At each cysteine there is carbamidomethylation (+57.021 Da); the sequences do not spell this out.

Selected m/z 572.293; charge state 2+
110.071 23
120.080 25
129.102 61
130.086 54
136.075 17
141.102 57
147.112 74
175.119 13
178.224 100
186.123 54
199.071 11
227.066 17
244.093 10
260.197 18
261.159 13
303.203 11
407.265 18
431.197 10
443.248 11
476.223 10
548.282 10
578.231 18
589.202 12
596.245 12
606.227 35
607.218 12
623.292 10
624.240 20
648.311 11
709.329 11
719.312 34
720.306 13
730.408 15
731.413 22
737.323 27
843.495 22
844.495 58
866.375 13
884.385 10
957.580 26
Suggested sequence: EDQNHLFIK (prob. 0.99)
Molecular formula: C51H78N14O16; Theoretical neutral mass: 1142.5720 Da; Share of listed intensity explained: 46%; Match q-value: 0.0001; Precursor neutral mass: 1142.571 Da
Assigned peaks:
110.071 23 imm(H)
120.080 25 imm(F)
129.102 61 y1-H2O
130.086 54 y1-NH3
136.075 17 none
141.102 57 none
147.112 74 y1
175.119 13 none
178.224 100 none
186.123 54 none
199.071 11 none
227.066 17 b2-H2O
244.093 10 none
260.197 18 y2
261.159 13 none
303.203 11 none
407.265 18 y3
431.197 10 none
443.248 11 none
476.223 10 none
548.282 10 none
578.231 18 none
589.202 12 none
596.245 12 a5
606.227 35 b5-H2O
607.218 12 b5-NH3
623.292 10 none
624.240 20 b5
648.311 11 none
709.329 11 a6
719.312 34 b6-H2O
720.306 13 none
730.408 15 none
731.413 22 none
737.323 27 b6
843.495 22 none
844.495 58 none
866.375 13 b7-H2O
884.385 10 b7
957.580 26 none

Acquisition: This sample is of Arabidopsis thaliana origin. The sample: strain: Col-0; method: IP-MS, 140 min gradient, Orbitrap. Cleaved with trypsin. MS2 fragmentation method: HCD.